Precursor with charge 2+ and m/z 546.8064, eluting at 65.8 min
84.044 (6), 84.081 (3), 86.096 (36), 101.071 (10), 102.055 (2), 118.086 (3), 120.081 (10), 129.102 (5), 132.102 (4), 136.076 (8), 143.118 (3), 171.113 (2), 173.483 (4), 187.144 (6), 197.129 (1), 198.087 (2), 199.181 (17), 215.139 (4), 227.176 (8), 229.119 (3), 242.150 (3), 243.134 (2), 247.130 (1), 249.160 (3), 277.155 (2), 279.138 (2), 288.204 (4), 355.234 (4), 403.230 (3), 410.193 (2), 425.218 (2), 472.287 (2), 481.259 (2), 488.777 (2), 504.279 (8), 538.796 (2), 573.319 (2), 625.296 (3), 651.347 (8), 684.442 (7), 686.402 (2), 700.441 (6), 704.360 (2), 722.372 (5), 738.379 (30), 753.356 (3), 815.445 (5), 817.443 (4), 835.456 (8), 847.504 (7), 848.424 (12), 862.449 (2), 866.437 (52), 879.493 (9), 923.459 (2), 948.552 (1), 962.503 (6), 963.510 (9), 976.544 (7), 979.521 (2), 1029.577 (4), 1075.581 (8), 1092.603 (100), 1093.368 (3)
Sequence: LIQSFTDRL
Probability: 0.99
Molecular formula: C49H81N13O15; Intensity explained: 66%; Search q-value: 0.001; Taxon: Homo sapiens; Observed mass: 1091.598 Da
Ion assignments:
imm. Q-NH3 84.044
imm. L/I 86.096
imm. Q 101.071
imm. F 120.081
y1 132.102
a2 199.181
b2 227.176
int(IQ) 242.150
y2 288.204
b3 355.234
y3 403.230
b8^2 481.259
y4 504.279
y5 651.347
y6 738.379
y7-H2O 848.424
y7 866.437
y8-NH3 962.503
y8 979.521
p 1092.603
Further peaks fit a co-eluting peptide: TITRVLYEV, 2+, precursor 547.32. Ions: y1 118.086, b2 215.139, y2 247.130, y3 410.193, b4 472.287, b6 684.442, b7 847.504, y7 879.493, b8 976.544

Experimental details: Material from Homo sapiens was analysed. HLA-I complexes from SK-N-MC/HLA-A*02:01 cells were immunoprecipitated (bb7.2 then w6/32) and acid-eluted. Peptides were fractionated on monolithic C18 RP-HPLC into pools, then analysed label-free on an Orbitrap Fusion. Enzyme: none (no digestion step). Mass spectrometer used: Orbitrap Fusion.